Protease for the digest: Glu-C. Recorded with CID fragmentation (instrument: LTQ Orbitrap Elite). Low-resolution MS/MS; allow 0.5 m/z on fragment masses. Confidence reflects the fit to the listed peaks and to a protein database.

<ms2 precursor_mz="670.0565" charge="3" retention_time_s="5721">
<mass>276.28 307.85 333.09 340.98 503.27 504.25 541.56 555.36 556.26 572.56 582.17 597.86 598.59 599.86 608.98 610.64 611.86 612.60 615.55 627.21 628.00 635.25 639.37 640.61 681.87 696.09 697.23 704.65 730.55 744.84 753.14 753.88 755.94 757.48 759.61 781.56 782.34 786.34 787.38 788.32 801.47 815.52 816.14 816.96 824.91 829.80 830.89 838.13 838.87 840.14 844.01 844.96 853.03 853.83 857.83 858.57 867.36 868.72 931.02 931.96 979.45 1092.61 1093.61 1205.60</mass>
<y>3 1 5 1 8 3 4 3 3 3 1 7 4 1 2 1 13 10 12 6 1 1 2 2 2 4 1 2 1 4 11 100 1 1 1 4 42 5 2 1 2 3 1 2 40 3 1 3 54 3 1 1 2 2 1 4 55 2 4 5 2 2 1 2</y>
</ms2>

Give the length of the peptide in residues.
Residues: 19.

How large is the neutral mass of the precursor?
(m/z − 1.00728) × 3 = 2007.148 Da.

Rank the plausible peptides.
[Acetyl]-SATRRIVLGLIPADGIGKE
Conf.: firm, 99%

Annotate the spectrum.
753.88 = b14^2+, 867.36 = b17^2+, 838.87 = b16^2+, 782.34 = b15^2+, 611.86 = b11^2+, 503.27 = y5, 627.21 = y18^3+, 333.09 = y3, 786.34 = y8, 696.09 = b13^2+, 555.36 = b10^2+, 504.25 = y5 iso1, 276.28 = y2, 853.83 = y16^2+, 787.38 = y8 iso1